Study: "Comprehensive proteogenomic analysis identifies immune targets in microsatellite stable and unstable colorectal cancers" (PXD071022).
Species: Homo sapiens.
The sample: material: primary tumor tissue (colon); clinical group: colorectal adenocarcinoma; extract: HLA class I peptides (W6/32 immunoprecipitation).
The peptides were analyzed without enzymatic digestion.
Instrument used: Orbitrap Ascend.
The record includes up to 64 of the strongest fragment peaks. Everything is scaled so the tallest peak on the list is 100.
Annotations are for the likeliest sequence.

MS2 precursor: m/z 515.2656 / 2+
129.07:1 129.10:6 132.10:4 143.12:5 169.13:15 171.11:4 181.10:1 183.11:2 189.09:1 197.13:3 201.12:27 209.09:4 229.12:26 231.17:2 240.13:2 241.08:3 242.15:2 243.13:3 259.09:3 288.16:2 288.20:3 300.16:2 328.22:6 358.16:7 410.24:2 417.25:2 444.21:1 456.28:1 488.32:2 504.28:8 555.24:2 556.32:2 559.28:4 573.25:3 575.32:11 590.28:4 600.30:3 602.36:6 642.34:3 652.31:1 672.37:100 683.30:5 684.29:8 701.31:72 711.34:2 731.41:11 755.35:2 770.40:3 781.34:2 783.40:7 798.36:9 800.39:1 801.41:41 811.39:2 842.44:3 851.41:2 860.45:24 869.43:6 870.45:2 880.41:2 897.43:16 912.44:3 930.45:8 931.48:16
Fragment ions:
* 132.10 = y1
* 288.20 = y2
* 417.25 = y3
* 504.28 = y4
* 575.32 = y5
* 288.16 = y5++
* 672.37 = y6
* 801.41 = y7
* 930.45 = y8
* 229.12 = b2
* 358.16 = b3
* 783.40 = y7-H2O
* 912.44 = y8-H2O
* 880.41 = b8-H2O
* 201.12 = a2
* 241.08 = internal-EE-H2O
* 259.09 = internal-EE
Candidate: VEEPASERL - firm
Chemical formula: C43H72N12O17
Calculated mass: 1028.5138 Da
Precursor error: +2.7 ppm
Explained intensity: 48%
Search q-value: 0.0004
Probably co-isolated: VAEENTRVL, 2+, precursor 515.78. Ions: b2 171.11, y2 231.17, b3 300.16, y4 488.32, y5 602.36, y6 731.41, b7 800.39, y7 860.45, y8 931.48